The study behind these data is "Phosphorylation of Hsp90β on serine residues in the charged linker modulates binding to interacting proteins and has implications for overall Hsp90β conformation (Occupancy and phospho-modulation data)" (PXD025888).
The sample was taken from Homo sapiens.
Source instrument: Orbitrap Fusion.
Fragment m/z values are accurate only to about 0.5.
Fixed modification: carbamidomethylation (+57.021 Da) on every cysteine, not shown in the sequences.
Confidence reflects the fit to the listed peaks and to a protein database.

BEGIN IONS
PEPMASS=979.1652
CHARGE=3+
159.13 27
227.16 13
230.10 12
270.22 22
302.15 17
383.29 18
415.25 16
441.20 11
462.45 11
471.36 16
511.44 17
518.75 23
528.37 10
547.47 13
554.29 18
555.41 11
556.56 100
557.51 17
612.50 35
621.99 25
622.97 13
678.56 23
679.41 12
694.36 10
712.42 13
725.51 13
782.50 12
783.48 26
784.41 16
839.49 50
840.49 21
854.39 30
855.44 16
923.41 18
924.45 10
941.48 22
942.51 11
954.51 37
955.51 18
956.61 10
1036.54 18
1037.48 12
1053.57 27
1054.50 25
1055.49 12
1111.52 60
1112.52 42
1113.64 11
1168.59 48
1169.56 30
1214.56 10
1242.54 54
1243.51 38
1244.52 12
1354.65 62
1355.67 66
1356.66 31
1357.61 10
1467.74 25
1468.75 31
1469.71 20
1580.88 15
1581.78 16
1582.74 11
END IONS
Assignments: y2 +DK[Label:13C(6)15N(2)] = 270.22 | y3 +I = 383.29 | y4 +Q = 511.44 | y5 +T = 612.50 | y6 +L = 725.51 | y7 +G = 782.50 | y8 +G = 839.49 | y9 +D = 954.51 | y10 +V = 1053.57 | y11 +D = 1168.59 | y12 +W = 1354.65 | y13 +L = 1467.74 | y14 +L = 1580.88 | b4 = 441.20 | b5 +L = 554.29 | b7 +SA = 712.42 | b8 +A = 783.48 | b9 +A = 854.39 | b10++ +S = 471.36 | b12 +LG = 1111.52 | b12++ = 556.56 | b13 +M = 1242.54 | b13++ = 621.99 | b14 +I = 1355.67 | b14++ = 678.56 | b15 +L = 1468.75 | b16 +L = 1581.78 | b7-H2O = 694.36 | b10-H2O = 923.41 | a13 = 1214.56 | b10 or y17++ = 941.48 | b11-H2O or y10-NH3 = 1036.54 | immonium W = 159.13 | b8 iso1 = 784.41 | y8 iso1 = 840.49 | b9 iso1 = 855.44 | b10-H2O iso1 = 924.45 | y9 iso1 = 955.51 | b12 iso1 = 1112.52 | y11 iso1 = 1169.56 | b13 iso1 = 1243.51 | b14 iso1 = 1356.66 | b15 iso1 = 1469.71 | b16 iso1 = 1582.74
Likeliest peptide: DHGMLSAAASLGMILLWDVDGGLTQIDK[Label:13C(6)15N(2)] - 99%
Modifications: a heavy SILAC label on K28
Error: +0.9 ppm
Explained intensity: 82%
Bonds covered: 21 of 27
Protein match: 26S proteasome non-ATPase regulatory subunit 2 (PSMD2, Q13200)
Residues: 404-431
Protein's organism: Homo sapiens
Measured neutral mass: 2934.474 Da